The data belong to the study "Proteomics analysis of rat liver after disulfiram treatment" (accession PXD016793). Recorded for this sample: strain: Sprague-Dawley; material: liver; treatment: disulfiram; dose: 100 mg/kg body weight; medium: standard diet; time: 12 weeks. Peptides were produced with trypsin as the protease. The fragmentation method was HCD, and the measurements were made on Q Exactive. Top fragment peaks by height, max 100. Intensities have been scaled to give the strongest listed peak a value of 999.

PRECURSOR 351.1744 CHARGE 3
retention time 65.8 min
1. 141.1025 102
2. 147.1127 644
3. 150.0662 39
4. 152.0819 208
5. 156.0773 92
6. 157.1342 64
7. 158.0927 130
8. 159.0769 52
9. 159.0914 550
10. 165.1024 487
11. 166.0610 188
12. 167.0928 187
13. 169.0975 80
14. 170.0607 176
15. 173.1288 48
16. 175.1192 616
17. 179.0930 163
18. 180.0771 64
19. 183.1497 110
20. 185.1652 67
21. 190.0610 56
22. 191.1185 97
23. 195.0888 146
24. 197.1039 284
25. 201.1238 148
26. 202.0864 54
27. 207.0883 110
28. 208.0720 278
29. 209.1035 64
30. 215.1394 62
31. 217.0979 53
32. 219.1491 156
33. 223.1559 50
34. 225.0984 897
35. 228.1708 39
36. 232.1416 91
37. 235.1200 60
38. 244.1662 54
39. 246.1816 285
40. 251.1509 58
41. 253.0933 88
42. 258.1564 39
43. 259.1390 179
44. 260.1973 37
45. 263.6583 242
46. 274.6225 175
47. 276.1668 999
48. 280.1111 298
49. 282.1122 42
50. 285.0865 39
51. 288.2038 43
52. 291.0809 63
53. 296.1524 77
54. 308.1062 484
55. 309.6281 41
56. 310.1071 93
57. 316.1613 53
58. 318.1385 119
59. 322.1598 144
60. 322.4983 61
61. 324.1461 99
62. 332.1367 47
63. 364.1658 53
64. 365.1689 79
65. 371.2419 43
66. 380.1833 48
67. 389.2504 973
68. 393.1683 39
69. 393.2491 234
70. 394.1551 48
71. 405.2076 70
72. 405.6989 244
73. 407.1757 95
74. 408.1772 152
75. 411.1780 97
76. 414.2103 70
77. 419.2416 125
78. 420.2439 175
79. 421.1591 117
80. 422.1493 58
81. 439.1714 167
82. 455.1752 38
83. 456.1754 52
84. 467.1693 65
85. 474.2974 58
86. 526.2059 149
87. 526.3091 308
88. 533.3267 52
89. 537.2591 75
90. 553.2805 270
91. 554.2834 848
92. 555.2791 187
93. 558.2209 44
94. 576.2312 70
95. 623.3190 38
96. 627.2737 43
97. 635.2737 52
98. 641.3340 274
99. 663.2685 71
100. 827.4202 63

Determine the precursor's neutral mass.
First m/z − 1.00728, then × 3: 1050.501 Da.

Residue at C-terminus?
R = arginine.

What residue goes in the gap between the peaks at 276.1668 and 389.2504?
The separation is 113.0836, consistent with leucine or isoleucine (L/I) at residue mass 113.0841.

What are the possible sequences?
SHWDHITR, firm, 99%

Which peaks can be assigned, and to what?
158.0927 = y1-NH3 | 159.0914 = imm. W | 175.1192 = y1 | 197.1039 = a2 | 207.0883 = b2-H2O | 215.1394 = IT internal | 223.1559 = HI-CO internal | 225.0984 = b2 | 251.1509 = HI internal | 253.0933 = DH internal | 258.1564 = y2-H2O | 259.1390 = y2-NH3 | 263.6583 = y4 2+ | 276.1668 = y2 | 296.1524 = HW-CO internal | 324.1461 = HW internal | 332.1367 = b5 2+ | 371.2419 = y3-H2O | 389.2504 = y3 | 393.1683 = b3-H2O | 405.2076 = y6-H2O 2+ | 405.6989 = y6-NH3 2+ | 411.1780 = b3 | 414.2103 = y6 2+ | 439.1714 = HWD internal | 526.2059 = b4 | 526.3091 = y4 | 576.2312 = HWDH internal | 623.3190 = y5-H2O | 635.2737 = a5 | 641.3340 = y5 | 663.2685 = b5 | 827.4202 = y6

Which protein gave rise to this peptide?
Enoyl-CoA hydratase, mitochondrial (Echs1, P14604), residues 118 to 125.

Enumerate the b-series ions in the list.
b2, b3, b4 and b5.

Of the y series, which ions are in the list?
y1, y2, y3, y4, y5 and y6.

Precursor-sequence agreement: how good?
The expected m/z is 351.1738, making the error +1.8 ppm.